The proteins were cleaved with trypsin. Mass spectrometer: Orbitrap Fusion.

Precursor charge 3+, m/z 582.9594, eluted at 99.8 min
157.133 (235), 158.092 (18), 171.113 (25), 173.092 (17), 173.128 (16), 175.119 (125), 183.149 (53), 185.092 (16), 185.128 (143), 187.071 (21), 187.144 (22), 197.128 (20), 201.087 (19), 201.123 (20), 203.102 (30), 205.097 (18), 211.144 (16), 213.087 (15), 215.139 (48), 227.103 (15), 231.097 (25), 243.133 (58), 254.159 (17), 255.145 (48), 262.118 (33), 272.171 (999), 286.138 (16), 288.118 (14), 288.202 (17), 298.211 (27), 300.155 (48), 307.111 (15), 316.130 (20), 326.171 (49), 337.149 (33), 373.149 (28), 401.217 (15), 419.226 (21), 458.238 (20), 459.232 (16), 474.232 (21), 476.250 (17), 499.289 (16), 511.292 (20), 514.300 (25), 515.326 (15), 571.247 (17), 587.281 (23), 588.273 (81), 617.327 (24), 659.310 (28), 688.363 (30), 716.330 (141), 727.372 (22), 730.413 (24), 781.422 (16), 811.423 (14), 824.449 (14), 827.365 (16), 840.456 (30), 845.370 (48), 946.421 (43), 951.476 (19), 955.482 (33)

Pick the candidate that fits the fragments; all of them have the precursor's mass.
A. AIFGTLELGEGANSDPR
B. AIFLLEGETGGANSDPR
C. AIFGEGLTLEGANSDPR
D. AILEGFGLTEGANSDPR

D = AILEGFGLTEGANSDPR. Matched b and y fragment ions: 8 for A, 7 for B, 9 for C and 11 for D.

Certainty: 0.99
Fragment annotation: a2 = 157.133, y1-NH3 = 158.092, internal-GL = 171.113, y1 = 175.119, internal-DP-CO = 185.092, b2 = 185.128, internal-EG = 187.071, internal-LT-CO = 187.144, internal-LT-H2O = 197.128, internal-TE-CO = 203.102, internal-GF = 205.097, internal-DP = 213.087, internal-LT = 215.139, internal-TE = 231.097, internal-LE = 243.133, y2-H2O = 254.159, y2-NH3 = 255.145, internal-GFG = 262.118, y2 = 272.171, internal-TEG = 288.118, b3 = 298.211, internal-LEG = 300.155, internal-FGLT = 419.226, y4 = 474.232, y5-NH3 = 571.247, y5 = 588.273, y6 = 659.310, b7 = 688.363, y7 = 716.330, y8-H2O = 827.365, y8 = 845.370, y9 = 946.421